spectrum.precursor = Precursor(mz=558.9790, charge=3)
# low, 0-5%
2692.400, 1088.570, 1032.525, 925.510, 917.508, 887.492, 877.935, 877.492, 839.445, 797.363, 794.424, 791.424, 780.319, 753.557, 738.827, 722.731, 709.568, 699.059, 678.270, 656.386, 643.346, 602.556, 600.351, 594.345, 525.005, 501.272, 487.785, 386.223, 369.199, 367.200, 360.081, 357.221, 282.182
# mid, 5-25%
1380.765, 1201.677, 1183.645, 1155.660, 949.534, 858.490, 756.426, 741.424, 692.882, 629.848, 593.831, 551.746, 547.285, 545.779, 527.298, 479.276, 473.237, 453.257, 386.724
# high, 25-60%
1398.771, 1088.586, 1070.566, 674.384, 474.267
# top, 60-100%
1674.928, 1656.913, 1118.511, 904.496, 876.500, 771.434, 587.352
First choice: YIIHK(hib)YPSLGLER [0.90]
PTMs: hydroxyisobutyrylation on K5
Molecular formula: C79H123N19O21
Calculated mass: 1673.9141 Da
Explained intensity: 63%
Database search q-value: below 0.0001
Protein match: Heterochromatin protein 1-binding protein 3 (Hp1bp3, Q3TEA8)
Taxon: Mus musculus
Order not shown by the fragments: L11-R13
Ion assignments: 386.223 -> y7++ | 474.267 -> y4+ | 501.272 -> b7++ | 527.298 -> b4+ | 587.352 -> y5+ | 629.848 -> b10++ | 643.346 -> y10++ | 674.384 -> y6+ | 741.424 -> b5+ | 756.426 -> y12++ | 771.434 -> y7+ | 876.500 -> a6+ | 904.496 -> b6+ | 1070.566 -> b8-H2O+ | 1088.570 -> b8+ | 1183.645 -> b9-H2O+ | 1201.677 -> b9+ | 1380.765 -> y11-H2O+ | 1398.771 -> y11+ | 1674.928 -> precursor+

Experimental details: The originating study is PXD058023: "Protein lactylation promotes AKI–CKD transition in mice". The sample originates from Mus musculus. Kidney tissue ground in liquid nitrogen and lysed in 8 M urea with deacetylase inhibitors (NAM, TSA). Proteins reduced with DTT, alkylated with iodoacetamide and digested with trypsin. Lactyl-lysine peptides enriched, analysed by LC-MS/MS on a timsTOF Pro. Protein cleavage by trypsin. For these measurements the instrument was timsTOF Pro. The peak lists were processed by MaxQuant, which moves fragments of known charge to their 1+ m/z.